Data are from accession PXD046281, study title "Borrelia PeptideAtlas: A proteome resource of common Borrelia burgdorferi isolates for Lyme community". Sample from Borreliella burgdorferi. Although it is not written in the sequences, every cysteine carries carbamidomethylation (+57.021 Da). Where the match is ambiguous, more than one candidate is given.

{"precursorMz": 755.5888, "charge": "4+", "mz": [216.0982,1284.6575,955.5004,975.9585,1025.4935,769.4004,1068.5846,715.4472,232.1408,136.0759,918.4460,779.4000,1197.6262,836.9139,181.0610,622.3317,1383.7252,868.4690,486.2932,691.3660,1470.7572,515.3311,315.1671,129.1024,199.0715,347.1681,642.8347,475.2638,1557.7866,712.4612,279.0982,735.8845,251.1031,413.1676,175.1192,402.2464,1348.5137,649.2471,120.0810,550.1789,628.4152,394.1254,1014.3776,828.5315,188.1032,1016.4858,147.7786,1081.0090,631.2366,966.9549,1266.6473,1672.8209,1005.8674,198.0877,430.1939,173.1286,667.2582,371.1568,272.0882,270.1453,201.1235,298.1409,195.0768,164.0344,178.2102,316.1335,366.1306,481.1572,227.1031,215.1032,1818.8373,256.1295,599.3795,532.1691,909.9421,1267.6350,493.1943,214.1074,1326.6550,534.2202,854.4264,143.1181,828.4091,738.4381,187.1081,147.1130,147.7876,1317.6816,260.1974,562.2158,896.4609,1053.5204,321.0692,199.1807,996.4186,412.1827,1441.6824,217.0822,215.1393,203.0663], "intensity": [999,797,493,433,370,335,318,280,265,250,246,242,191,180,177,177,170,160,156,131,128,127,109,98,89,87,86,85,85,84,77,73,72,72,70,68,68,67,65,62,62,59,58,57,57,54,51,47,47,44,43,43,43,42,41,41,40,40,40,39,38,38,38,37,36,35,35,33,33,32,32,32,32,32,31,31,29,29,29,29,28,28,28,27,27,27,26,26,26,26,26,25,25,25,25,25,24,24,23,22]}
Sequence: [Acetyl]-E[Glu->pyro-Glu]LS[Phospho]KIS[Phospho]QVDYDSSVSELSVFFKDGR, 0.99
PTMs: acetylation on the N-terminus, cyclisation to pyroglutamate on E1, phosphorylation on S3 and phosphorylation on S6 | Chemical formula: C127H197N31O50P2 | Residues whose order the peaks leave open: E1-Q7
Explained peaks:
120.0810: Imm-F
136.0759: Imm-Y
173.1286: int(LS-CO)
175.1192: y1
187.1081: int(SV)
199.0715: int(SE-H2O)
201.1235: int(LS)
203.0663: int(DS)
215.1032: int(VD)
217.0822: int(SE)
232.1408: y2
251.1031: int(DY-CO)
279.0982: int(DY)
347.1681: y3
366.1306: int(YDS)
394.1254: int(DYD)
475.2638: y4
481.1572: int(DYDS)
493.1943: int(VDYD)
622.3317: y5
642.8347: y11++
735.8845: y13++
769.4004: y6
779.4000: y14++
836.9139: y15++
868.4690: y7
918.4460: y16++
955.5004: y8
966.9549: y17-H2O++
975.9585: y17++
1016.4858: y18-H2O++
1025.4935: y18++
1068.5846: y9
1081.0090: y19-NH3++
1197.6262: y10
1266.6473: y11-H2O
1267.6350: y11-NH3
1284.6575: y11
1383.7252: y12
1470.7572: y13
1557.7866: y14
1672.8209: y15